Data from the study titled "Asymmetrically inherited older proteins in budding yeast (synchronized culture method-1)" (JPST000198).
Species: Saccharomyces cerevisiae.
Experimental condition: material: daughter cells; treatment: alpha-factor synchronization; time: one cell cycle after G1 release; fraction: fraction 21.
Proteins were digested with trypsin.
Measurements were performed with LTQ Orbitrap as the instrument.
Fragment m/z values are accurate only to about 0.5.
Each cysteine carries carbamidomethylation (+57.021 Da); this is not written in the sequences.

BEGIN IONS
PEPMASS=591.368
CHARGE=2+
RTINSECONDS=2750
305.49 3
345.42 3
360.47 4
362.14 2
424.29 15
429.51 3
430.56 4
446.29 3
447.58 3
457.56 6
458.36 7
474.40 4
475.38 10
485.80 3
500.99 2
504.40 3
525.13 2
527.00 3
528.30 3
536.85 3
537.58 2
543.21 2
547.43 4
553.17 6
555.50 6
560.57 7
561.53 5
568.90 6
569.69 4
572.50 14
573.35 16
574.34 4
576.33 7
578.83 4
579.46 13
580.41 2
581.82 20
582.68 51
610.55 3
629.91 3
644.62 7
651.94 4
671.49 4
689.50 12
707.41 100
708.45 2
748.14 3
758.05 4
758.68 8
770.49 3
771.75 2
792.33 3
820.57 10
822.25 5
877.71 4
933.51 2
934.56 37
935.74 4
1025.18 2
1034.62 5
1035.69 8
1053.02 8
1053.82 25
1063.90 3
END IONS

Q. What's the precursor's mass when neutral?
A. (m/z − 1.00728) × 2 = 1180.721 Da.

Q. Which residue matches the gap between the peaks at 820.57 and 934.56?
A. It works out to 113.99, which fits asparagine (N) (residue mass 114.04).

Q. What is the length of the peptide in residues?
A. The peptide has 11 residues.

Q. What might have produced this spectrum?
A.
- K(+6.02)LNIPGELGTK(+6.02) (prob. 99%)

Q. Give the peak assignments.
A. 424.29 -> y4, 458.36 -> b4-NH3, 475.38 -> b4, 572.50 -> b5, 582.68 -> prec-H2O^2, 689.50 -> y7-H2O, 707.41 -> y7, 708.45 -> y7 13C, 758.68 -> b7, 820.57 -> y8, 934.56 -> y9, 935.74 -> y9 13C